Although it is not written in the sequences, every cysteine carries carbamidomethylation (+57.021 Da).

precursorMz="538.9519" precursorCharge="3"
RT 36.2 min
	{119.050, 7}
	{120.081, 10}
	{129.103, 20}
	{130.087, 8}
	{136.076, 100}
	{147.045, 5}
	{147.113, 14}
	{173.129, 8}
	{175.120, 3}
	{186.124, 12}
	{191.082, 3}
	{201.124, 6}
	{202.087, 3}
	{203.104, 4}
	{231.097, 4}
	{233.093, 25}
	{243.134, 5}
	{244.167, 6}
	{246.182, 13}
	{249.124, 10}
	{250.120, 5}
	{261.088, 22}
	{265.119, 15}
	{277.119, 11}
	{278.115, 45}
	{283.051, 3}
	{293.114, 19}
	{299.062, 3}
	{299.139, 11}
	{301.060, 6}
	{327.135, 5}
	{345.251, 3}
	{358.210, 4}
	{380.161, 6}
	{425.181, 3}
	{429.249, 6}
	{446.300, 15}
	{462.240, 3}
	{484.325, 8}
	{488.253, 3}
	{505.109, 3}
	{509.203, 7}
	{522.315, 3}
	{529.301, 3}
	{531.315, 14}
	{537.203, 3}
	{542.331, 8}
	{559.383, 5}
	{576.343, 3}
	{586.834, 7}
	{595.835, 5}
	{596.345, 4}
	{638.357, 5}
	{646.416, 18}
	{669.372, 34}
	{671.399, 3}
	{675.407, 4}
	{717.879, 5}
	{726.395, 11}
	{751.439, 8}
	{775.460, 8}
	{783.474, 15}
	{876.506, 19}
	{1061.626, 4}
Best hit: YNFEGKTESITVVK
Assignment confidence: secure, 99%
Modified residues: none | Mass error: +2.3 ppm | Matched intensity: 68% | Protein: Tectonin beta-propeller repeat-containing protein 2 (TECPR2, O15040) | Residues: 70-83 | Species: Homo sapiens | Order taken from the database: G5-K6
Explained peaks:
136.076 imm. Y
278.115 b2
669.372 y12^2
261.088 b2-NH3
129.103 y1-H2O
876.506 y8
646.416 y6
446.300 y4
531.315 y10^2
147.113 y1
246.182 y2
186.124 internal-GK
726.395 y13^2
277.119 internal-FE
120.081 imm. F
249.124 internal-FE-CO
173.129 y3^2
775.460 y7
130.087 y1-NH3
586.834 y11-H2O^2
201.124 internal-SI
250.120 a2
717.879 y13-NH3^2
559.383 y5
595.835 y11^2
203.104 internal-TE-CO
231.097 internal-TE
1061.626 y10
345.251 y3
425.181 b3
537.203 b4-NH3
522.315 y10-H2O^2

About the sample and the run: The origin of the sample is Homo sapiens. The sample was digested using trypsin. Fragmented using HCD.